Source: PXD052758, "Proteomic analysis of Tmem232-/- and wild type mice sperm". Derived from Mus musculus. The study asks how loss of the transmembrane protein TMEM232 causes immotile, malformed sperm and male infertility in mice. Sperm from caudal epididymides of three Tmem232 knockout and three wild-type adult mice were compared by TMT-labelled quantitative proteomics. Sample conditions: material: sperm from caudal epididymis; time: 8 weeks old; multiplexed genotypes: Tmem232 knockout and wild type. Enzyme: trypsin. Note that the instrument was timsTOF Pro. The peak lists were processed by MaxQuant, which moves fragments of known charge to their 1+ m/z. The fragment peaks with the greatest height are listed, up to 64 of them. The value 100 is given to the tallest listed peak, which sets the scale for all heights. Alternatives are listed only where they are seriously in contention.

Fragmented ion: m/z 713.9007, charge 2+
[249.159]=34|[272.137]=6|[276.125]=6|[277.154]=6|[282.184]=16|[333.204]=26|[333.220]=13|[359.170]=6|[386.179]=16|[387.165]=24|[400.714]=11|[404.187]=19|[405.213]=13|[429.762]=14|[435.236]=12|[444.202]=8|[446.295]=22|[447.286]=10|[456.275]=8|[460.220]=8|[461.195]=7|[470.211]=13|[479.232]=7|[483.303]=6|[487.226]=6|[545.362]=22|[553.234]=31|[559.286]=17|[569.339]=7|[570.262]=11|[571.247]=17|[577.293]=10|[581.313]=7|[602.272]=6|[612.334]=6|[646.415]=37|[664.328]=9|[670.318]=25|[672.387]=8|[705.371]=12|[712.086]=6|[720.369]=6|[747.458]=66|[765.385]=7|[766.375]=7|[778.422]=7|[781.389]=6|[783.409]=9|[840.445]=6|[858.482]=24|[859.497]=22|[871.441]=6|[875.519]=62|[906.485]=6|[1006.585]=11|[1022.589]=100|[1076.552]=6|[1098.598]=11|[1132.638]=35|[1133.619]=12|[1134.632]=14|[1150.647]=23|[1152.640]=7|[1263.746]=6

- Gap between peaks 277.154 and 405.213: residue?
  The two peaks differ by 128.059; this matches glutamine (Q), residue mass 128.059.

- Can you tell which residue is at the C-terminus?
  Lysine (K)

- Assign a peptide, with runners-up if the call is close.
  YIQFQTTVISVK
Confidence: confident, 99%
Other contenders: none

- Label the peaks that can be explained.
  249.16 = a2, 277.15 = b2, 333.22 = y3, 405.21 = b3, 446.30 = y4, 545.36 = y5, 646.42 = y6, 747.46 = y7, 781.39 = b6, 858.48 = y8-NH3, 875.52 = y8, 1022.59 = y9, 1132.64 = y10-H2O, 1133.62 = y10-NH3, 1134.63 = y10-NH3 13C, 1150.65 = y10, 1263.75 = y11